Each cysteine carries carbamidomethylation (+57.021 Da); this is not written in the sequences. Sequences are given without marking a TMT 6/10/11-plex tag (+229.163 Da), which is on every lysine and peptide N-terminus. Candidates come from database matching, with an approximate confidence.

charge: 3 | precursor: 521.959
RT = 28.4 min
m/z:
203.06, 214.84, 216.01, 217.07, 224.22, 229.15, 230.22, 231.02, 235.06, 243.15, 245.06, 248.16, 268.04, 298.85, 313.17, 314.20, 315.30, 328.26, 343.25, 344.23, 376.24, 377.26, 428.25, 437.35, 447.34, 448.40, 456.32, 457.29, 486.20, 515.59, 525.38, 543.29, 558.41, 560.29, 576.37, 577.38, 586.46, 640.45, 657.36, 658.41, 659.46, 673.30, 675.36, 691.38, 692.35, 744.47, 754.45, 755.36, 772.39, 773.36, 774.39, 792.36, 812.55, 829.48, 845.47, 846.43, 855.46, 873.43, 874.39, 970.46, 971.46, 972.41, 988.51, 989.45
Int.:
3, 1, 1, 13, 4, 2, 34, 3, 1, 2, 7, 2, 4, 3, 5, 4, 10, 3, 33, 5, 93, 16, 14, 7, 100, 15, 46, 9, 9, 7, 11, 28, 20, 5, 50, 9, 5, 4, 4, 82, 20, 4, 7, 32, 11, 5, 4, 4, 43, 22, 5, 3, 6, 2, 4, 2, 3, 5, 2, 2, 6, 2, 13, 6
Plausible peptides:
- LLSDNTDEAK | 99%
Mods: only the fixed ones | Calculated monoisotopic mass: 1562.8557 Da | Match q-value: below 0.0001 | From protein: Tetraspanin-8 (Tspan8, Q8R3G9) | Residues: 127-136 | Protein's organism: Mus musculus | Precursor neutral mass: 1562.855 Da
Fragment assignments: y1 376.24, y2 447.34, y2²⁺ 224.22, y3 576.37, y4 691.38, y5 792.36, b1 343.25, b2 456.32, b3 543.29, b4 658.41, b5 772.39, b6 873.43, b6²⁺ 437.35, b7 988.51, y3-H2O 558.41, b3-H2O 525.38, b4-H2O 640.45, b5-H2O 754.45, b6-H2O 855.46, b7-H2O 970.46, b7-NH3 971.46, a1 315.30, b6-H2O²⁺ or a2 428.25, b7-H2O²⁺ or b7-NH3²⁺ 486.20, y1 iso1 377.26, y2 iso1 448.40, b2 iso1 457.29, y3 iso1 577.38, b4 iso1 659.46, y4 iso1 692.35, b5 iso1 773.36, b6 iso1 874.39, b7-NH3 iso1 972.41, b7 iso1 989.45

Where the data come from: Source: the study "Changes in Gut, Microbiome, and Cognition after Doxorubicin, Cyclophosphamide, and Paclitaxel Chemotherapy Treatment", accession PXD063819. organism=Mus musculus. enzyme=trypsin. Source instrument: Orbitrap Eclipse. The fragment scans are low resolution (about ±0.5 m/z).